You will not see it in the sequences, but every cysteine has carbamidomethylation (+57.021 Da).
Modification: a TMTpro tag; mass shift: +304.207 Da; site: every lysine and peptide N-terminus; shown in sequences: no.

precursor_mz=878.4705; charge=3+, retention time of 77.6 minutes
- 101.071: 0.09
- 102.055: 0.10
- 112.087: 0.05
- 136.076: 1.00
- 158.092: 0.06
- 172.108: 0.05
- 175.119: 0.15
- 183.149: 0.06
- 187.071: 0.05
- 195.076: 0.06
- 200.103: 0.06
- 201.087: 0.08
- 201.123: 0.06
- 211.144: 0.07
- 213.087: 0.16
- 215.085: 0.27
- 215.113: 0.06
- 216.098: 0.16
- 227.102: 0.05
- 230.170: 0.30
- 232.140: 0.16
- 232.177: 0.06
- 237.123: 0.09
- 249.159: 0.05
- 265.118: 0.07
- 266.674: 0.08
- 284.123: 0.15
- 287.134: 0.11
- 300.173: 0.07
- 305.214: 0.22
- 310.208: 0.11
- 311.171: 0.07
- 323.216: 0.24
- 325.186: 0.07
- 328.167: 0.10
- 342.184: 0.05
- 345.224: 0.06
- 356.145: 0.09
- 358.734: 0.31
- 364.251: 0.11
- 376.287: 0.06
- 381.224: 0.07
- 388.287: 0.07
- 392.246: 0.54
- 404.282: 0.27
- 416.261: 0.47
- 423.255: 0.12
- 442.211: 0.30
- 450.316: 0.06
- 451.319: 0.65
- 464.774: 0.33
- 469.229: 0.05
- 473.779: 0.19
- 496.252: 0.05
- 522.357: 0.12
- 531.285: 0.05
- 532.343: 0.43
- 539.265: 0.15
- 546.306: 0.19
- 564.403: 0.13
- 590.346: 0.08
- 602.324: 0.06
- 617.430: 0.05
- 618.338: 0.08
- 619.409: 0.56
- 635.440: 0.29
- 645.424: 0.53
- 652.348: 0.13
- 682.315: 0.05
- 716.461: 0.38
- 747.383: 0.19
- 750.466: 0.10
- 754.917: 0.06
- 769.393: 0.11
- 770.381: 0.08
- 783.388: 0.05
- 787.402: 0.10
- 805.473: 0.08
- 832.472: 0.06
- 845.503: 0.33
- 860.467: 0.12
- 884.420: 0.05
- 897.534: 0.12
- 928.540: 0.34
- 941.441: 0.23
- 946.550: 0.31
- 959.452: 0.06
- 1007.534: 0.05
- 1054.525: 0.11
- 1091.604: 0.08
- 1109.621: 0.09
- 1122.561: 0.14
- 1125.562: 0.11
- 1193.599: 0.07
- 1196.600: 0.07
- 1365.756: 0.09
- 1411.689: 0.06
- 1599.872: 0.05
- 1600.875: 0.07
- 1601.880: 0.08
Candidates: {"VQLAETYLSQAALGD[-18.0106]ANADAIGR": 0.90}
Modified residues: dehydration on D15
Monoisotopic mass: 2632.3781 Da
Explained intensity: 42%
Bonds covered: 20 of 22
Neutral mass: 2632.390 Da
Order not shown by the fragments: S9-Q10, A16-N17
Labelled peaks: 101.071 [imm(Q)] | 102.055 [imm(E)] | 112.087 [imm(R-17)] | 136.076 [imm(Y)] | 158.092 [y1-17] | 175.119 [y1] | 215.113 [y2-17] | 232.140 [y2] | 287.134 [SQA internal] | 305.214 [whole tag] | 345.224 [y3] | 376.287 [a1] | 404.282 [b1] | 416.261 [y4] | 531.285 [y5] | 532.343 [b2] | 602.324 [y6] | 617.430 [a3] | 645.424 [b3] | 716.461 [b4] | 769.393 [y8-18] | 770.381 [y8-17] | 787.402 [y8] | 845.503 [b5] | 884.420 [y9] | 928.540 [b6-18] | 941.441 [y10] | 946.550 [b6] | 1054.525 [y11] | 1091.604 [b7-18] | 1109.621 [b7] | 1125.562 [y12] | 1196.600 [y13] | 1411.689 [y15]

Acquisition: Sample organism: Arabidopsis thaliana. Sample details: material: seedlings; medium: MS solid medium. Protease: trypsin. The instrument was Q Exactive HF, and the fragmentation method was HCD.